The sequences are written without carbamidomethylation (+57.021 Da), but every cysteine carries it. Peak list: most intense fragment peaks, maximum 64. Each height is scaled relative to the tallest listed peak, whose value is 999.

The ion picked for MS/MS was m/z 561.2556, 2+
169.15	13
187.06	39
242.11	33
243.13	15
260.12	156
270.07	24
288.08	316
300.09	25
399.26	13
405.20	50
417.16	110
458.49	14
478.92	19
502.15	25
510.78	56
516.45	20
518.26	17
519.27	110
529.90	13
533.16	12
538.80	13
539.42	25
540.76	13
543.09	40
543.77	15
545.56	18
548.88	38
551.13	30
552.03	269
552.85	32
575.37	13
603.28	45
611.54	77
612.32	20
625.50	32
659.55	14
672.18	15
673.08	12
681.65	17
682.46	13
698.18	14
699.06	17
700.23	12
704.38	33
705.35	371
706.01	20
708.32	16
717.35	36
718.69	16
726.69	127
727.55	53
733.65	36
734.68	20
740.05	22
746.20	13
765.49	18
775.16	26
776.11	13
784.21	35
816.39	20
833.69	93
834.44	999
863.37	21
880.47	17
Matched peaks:
242.11  y2
260.12  a2
270.07  b2-H2O
288.08  b2
405.20  y3
417.16  b3
510.78  y7++
519.27  y4
552.03  p-H2O++
603.28  b4
705.35  y5
717.35  b5
816.39  y6-H2O
834.44  y6
863.37  b6-NH3
Peptide: TWEWNYGR(+10) 99%
Modifications: a heavy SILAC label on R8
Calculated mass: 1120.4966 Da
Precursor mass error: +0.1 ppm
Explained intensity: 67%
Taxon: Staphylococcus aureus
Order not shown by the fragments: G7-R8

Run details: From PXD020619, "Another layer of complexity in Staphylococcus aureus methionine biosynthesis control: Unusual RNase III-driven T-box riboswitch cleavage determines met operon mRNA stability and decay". The sample analysed here came from Staphylococcus aureus subsp. aureus str. Newman. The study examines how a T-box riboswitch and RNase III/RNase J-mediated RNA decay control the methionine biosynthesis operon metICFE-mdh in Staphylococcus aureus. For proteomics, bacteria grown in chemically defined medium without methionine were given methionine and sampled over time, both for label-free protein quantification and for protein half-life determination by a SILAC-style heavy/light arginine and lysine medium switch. For digestion, trypsin was used. How were the ions fragmented? By CID. Fragment m/z values are accurate only to about 0.5.